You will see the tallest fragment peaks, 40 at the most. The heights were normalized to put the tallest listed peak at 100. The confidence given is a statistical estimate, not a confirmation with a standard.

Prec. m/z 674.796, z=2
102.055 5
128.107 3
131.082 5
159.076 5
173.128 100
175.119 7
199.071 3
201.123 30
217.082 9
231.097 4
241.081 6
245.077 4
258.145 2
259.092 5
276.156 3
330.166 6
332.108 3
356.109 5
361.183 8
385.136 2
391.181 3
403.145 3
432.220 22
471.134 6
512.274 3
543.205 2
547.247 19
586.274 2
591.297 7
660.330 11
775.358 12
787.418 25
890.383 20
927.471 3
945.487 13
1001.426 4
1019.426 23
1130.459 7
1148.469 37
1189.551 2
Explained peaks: y1+ = 175.12, y3+ = 361.18, y4+ = 432.22, y5+ = 547.25, y6+ = 660.33, y7+ = 775.36, y8+ = 890.38, y9+ = 1019.43, y10+ = 1148.47, b2+ = 201.12, b3+ = 330.17, y10-H2O+ = 1130.46, a2+ = 173.13, int. ED-CO = 217.08, int. EE-CO = 231.10, int. EE-H2O = 241.08, int. ED = 245.08, int. EE = 259.09, imm(E) = 102.06
Peptide call: SIEEDDLDAGER, 0.99
Mods: none
Theoretical neutral mass: 1347.5790 Da
Cleavages seen: 9 of 11
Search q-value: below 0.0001
Protein: Reverse transcriptase domain-containing protein (Pden_0447, A1AZ67)
Protein's organism: Paracoccus denitrificans
Precursor neutral mass: 1347.577 Da

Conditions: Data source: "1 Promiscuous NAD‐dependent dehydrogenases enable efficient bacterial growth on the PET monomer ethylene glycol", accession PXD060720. The sample analysed here came from Paracoccus denitrificans SD1. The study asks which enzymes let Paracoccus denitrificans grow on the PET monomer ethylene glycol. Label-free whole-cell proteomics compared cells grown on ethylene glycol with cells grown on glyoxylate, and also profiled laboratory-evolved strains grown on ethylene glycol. Sample details: material: cells. The peptides result from digestion with trypsin. These are HCD spectra acquired on Orbitrap Exploris 480.